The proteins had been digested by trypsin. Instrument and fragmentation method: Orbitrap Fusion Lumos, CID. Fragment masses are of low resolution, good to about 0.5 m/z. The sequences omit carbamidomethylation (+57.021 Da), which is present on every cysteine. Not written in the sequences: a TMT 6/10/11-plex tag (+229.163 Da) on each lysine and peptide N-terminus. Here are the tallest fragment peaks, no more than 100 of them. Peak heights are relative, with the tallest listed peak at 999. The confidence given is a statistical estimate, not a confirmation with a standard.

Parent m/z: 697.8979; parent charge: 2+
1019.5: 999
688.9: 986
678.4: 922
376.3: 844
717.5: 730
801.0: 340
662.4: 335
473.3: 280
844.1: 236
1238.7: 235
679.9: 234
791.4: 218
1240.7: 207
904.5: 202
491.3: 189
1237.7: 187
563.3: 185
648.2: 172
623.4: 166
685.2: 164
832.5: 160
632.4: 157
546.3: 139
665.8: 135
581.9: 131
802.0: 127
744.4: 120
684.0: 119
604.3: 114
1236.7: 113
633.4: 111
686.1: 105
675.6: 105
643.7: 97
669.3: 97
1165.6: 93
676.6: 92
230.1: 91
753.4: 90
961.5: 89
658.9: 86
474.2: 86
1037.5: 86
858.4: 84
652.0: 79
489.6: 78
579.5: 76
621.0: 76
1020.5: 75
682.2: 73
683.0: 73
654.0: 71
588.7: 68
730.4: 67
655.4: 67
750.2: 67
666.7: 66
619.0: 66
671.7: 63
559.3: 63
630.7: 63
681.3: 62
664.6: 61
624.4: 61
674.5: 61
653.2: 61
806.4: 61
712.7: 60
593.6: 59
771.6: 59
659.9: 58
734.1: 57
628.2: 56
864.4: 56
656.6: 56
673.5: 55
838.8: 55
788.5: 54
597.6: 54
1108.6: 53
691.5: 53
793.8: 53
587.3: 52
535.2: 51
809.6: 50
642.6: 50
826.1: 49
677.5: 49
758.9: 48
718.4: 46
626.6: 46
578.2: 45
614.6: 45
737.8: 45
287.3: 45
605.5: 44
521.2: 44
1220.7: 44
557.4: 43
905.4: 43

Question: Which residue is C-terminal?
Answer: Lysine, symbol K.

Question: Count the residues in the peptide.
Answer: Residue count: 8.

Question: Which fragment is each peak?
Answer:
* 376.3 = y1 +K
* 491.3 = y2 +D
* 604.3 = y3 +L
* 717.5 = y4 +L
* 832.5 = y5 +D
* 961.5 = y6 +E
* 1108.6 = y7 +F
* 287.3 = b1 +G
* 563.3 = b3 +FE
* 678.4 = b4 +D
* 791.4 = b5 +L
* 904.5 = b6 +L
* 1019.5 = b7 +D
* 473.3 = y2-H2O
* 587.3 = y3-NH3
* 535.2 = a3
* 688.9 = precursor-H2O++
* 605.5 = y3 13C
* 718.4 = y4 13C
* 905.4 = b6 13C
* 1020.5 = b7 13C

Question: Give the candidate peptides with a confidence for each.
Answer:
1) GFEDLLDK	high, 99%

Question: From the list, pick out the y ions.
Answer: y1, y2, y3, y4, y5, y6 and y7.

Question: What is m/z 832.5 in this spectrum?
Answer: The signal at m/z 832.5 corresponds to y5, namely the last 5 residues (DLLDK), charge 1+.

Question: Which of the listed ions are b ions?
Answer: b1, b3, b4, b5, b6 and b7.